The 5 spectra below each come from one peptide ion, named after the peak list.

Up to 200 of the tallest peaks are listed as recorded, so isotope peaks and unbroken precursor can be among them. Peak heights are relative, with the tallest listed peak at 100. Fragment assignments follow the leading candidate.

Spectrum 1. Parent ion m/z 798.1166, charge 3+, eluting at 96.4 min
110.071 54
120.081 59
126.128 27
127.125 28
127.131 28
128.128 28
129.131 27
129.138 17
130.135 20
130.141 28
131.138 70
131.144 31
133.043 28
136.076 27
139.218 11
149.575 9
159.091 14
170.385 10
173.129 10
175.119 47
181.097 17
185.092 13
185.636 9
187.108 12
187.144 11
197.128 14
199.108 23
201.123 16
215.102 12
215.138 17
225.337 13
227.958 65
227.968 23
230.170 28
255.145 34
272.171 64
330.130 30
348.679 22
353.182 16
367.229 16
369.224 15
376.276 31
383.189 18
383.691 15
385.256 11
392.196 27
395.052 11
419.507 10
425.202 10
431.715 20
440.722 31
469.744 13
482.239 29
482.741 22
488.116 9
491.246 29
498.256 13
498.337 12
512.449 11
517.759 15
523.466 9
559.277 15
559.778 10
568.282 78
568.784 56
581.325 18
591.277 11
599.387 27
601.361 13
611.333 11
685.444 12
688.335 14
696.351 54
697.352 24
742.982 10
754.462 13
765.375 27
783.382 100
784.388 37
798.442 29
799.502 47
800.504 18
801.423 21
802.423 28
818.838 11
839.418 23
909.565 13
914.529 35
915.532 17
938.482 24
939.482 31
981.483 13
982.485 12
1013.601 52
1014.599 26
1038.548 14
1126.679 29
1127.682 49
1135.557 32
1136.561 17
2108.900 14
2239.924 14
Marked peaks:
* 175.119 = y1
* 272.171 = y2
* 385.256 = y3
* 498.337 = y4
* 599.387 = y5
* 914.529 = y8
* 1013.601 = y9
* 1126.679 = y10
* 367.229 = b1
* 581.325 = b3
* 696.351 = b4
* 348.679 = b4^2+
* 783.382 = b5
* 392.196 = b5^2+
* 440.722 = b6^2+
* 981.483 = b7
* 491.246 = b7^2+
* 255.145 = y2-NH3
* 765.375 = b5-H2O
* 383.189 = b5-H2O^2+
* 431.715 = b6-H2O^2+
* 482.239 = b7-H2O^2+
* 517.759 = b8-H2O^2+
* 1135.557 = b9-H2O
* 568.282 = b9-H2O^2+
* 173.129 = internal SL-CO
* 181.097 = internal PT-H2O
* 185.092 = internal SP
* 187.108 = internal DV-CO
* 187.144 = internal TI-CO
* 197.128 = internal TI-H2O
* 199.108 = internal PT
* 201.123 = internal SL
* 215.102 = internal DV
* 215.138 = internal TI
* 330.130 = internal DVD
* 110.071 = immonium H
* 230.170 = cleaved tag
* 126.128 = tag reporter
* 127.125 = tag reporter
* 127.131 = tag reporter
* 128.128 = tag reporter
* 129.131 = tag reporter
* 129.138 = tag reporter
* 130.135 = tag reporter
* 130.141 = tag reporter
* 131.138 = tag reporter
* 131.144 = tag reporter
* 383.691 = b5-H2O^2+ M+1
* 482.741 = b7-H2O^2+ M+1
* 568.784 = b9-H2O^2+ M+1
* 697.352 = b4 M+1
* 784.388 = b5 M+1
* 915.532 = y8 M+1
* 982.485 = b7 M+1
* 1014.599 = y9 M+1
* 1136.561 = b9-H2O M+1
Sequence: (tmt)-HDVDSPTATILVDSLTLIPR (secure, 99%)

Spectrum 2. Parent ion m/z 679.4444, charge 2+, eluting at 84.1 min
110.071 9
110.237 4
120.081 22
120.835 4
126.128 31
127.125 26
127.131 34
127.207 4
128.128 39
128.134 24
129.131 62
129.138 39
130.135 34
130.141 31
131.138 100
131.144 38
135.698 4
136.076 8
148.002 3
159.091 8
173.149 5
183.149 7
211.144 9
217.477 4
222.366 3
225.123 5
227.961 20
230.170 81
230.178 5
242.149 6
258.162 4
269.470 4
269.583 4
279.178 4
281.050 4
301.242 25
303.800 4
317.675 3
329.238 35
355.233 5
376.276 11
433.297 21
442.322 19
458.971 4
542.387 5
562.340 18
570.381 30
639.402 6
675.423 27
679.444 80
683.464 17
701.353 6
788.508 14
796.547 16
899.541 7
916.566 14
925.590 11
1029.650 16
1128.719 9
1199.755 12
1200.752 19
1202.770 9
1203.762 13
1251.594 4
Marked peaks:
* 376.276 = y1
* 433.297 = y2
* 562.340 = y3
* 675.423 = y4
* 788.508 = y5
* 916.566 = y6
* 1029.650 = y7
* 329.238 = b1
* 442.322 = b2
* 570.381 = b3
* 683.464 = b4
* 796.547 = b5
* 925.590 = b6
* 899.541 = y6-NH3
* 301.242 = a1
* 542.387 = a3
* 679.444 = p^2+
* 242.149 = internal LQ
* 355.233 = internal LQL
* 230.170 = cleaved tag
* 126.128 = tag reporter
* 127.125 = tag reporter
* 127.131 = tag reporter
* 128.128 = tag reporter
* 128.134 = tag reporter
* 129.131 = tag reporter
* 129.138 = tag reporter
* 130.135 = tag reporter
* 130.141 = tag reporter
* 131.138 = tag reporter
* 131.144 = tag reporter
Sequence: (tmt)-VLQLLEGK(tmt) (secure, 99%)

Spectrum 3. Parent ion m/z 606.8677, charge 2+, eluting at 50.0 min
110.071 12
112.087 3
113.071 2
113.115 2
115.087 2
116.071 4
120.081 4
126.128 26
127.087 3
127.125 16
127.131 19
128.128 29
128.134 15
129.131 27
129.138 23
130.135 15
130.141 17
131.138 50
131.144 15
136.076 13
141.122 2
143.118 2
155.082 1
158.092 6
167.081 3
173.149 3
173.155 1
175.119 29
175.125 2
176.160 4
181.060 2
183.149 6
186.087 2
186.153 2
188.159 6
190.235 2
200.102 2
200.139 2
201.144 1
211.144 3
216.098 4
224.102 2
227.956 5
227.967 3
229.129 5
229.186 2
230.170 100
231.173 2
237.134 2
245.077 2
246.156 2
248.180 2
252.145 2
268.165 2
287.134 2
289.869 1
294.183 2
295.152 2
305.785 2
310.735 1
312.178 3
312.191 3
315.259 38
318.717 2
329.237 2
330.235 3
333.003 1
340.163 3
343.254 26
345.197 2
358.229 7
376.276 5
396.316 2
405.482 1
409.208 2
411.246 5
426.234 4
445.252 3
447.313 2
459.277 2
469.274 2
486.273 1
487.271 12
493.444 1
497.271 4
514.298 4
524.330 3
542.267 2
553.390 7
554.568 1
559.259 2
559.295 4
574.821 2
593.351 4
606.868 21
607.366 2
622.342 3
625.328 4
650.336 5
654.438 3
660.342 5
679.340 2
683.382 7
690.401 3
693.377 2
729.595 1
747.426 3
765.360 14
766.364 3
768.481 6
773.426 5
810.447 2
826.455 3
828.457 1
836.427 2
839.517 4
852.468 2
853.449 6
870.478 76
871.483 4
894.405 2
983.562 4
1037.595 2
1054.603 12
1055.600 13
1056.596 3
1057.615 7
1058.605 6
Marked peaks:
* 175.119 = y1
* 246.156 = y2
* 445.252 = y4
* 559.295 = y5
* 660.342 = y6
* 773.426 = y7
* 870.478 = y8
* 343.254 = b1
* 553.390 = b3
* 654.438 = b4
* 768.481 = b5
* 839.517 = b6
* 158.092 = y1-NH3
* 229.129 = y2-NH3
* 542.267 = y5-NH3
* 852.468 = y8-H2O
* 853.449 = y8-NH3
* 315.259 = a1
* 606.868 = p^2+
* 287.134 = internal TNA
* 294.183 = internal PLT-H2O
* 312.191 = internal PLT
* 426.234 = internal PLTN
* 497.271 = internal PLTNA
* 625.328 = internal PLTNAQ
* 112.087 = immonium R-NH3
* 230.170 = cleaved tag
* 126.128 = tag reporter
* 127.125 = tag reporter
* 127.131 = tag reporter
* 128.128 = tag reporter
* 128.134 = tag reporter
* 129.131 = tag reporter
* 129.138 = tag reporter
* 130.135 = tag reporter
* 130.141 = tag reporter
* 131.138 = tag reporter
* 131.144 = tag reporter
* 231.173 = cleaved tag M+1
* 607.366 = p^2+ M+1
* 871.483 = y8 M+1
Sequence: (tmt)-IPLTNAQAR (secure, 99%)

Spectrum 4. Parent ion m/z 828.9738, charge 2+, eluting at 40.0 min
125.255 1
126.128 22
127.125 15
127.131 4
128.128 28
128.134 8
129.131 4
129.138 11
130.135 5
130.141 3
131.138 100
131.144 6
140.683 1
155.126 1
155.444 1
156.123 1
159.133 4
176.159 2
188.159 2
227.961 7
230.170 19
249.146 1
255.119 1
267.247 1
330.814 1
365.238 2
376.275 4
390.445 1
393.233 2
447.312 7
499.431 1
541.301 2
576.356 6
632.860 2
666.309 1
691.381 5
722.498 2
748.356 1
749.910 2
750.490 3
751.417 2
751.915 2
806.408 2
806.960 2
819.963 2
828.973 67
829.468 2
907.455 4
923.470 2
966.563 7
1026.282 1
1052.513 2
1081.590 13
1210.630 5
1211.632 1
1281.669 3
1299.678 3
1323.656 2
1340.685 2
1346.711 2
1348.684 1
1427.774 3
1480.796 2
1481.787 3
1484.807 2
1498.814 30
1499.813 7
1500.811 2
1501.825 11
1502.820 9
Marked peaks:
* 376.275 = y1
* 447.312 = y2
* 576.356 = y3
* 691.381 = y4
* 806.408 = y5
* 907.455 = y6
* 632.860 = y7^2+
* 393.233 = b1
* 750.490 = b2
* 966.563 = b4
* 1081.590 = b5
* 541.301 = b5^2+
* 1210.630 = b6
* 1281.669 = b7
* 365.238 = a1
* 722.498 = a2
* 819.963 = p-H2O^2+
* 828.973 = p^2+
* 230.170 = cleaved tag
* 126.128 = tag reporter
* 127.125 = tag reporter
* 127.131 = tag reporter
* 128.128 = tag reporter
* 128.134 = tag reporter
* 129.131 = tag reporter
* 129.138 = tag reporter
* 130.135 = tag reporter
* 130.141 = tag reporter
* 131.138 = tag reporter
* 131.144 = tag reporter
* 829.468 = p^2+ M+1
* 1211.632 = b6 M+1
Sequence: (tmt)-YK(tmt)TDDEAK(tmt) (secure, 99%)

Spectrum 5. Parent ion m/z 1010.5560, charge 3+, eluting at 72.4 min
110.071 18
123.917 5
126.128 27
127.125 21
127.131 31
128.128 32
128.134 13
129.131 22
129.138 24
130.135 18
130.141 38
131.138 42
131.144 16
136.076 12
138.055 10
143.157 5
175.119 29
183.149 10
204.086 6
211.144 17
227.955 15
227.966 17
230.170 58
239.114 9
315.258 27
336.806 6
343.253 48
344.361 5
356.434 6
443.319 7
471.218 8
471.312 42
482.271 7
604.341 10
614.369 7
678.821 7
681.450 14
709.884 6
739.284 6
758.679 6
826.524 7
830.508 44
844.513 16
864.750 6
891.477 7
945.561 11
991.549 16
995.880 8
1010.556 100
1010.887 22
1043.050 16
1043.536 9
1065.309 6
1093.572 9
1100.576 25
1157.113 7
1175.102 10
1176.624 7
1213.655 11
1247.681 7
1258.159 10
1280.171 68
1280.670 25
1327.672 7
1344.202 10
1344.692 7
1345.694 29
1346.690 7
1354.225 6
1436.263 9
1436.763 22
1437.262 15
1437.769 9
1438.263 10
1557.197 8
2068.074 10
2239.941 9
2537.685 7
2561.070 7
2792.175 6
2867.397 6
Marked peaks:
* 175.119 = y1
* 604.341 = y5
* 830.508 = y7
* 1345.694 = y12
* 1093.572 = y20^2+
* 1175.102 = y21^2+
* 1280.171 = y23^2+
* 1344.202 = y24^2+
* 343.253 = b1
* 471.312 = b2
* 681.450 = b4
* 844.513 = b5
* 945.561 = b6
* 1100.576 = b18^2+
* 1157.113 = b19^2+
* 1213.655 = b20^2+
* 1327.672 = y12-H2O
* 2068.074 = b17-NH3
* 315.258 = a1
* 443.319 = a2
* 1010.556 = p^3+
* 183.149 = internal PI-CO
* 211.144 = internal PI
* 471.218 = internal PSSAQ
* 136.076 = immonium Y
* 230.170 = cleaved tag
* 126.128 = tag reporter
* 127.125 = tag reporter
* 127.131 = tag reporter
* 128.128 = tag reporter
* 128.134 = tag reporter
* 129.131 = tag reporter
* 129.138 = tag reporter
* 130.135 = tag reporter
* 130.141 = tag reporter
* 131.138 = tag reporter
* 131.144 = tag reporter
* 1010.887 = p^3+ M+1
* 1280.670 = y23^2+ M+1
* 1346.690 = y12 M+1
Sequence: (tmt)-LQPIYTPSSAQLRPSSEDLLISTQR (probable, 90%)

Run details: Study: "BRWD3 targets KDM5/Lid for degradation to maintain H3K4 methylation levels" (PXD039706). Sample source (organism): Drosophila melanogaster. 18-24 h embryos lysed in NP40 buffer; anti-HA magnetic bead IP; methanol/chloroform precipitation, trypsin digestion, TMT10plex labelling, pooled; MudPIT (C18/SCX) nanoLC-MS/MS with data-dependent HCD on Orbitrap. The sample: material: embryos; time: 18-24 h after egg laying; extract: anti-HA immunoprecipitation; mixed conditions: BRWD3-HA IP and Oregon-R control IP, 3 replicates each. Protein digestion was performed with trypsin. The measurements used Orbitrap Fusion as the mass spectrometer and HCD for fragmentation.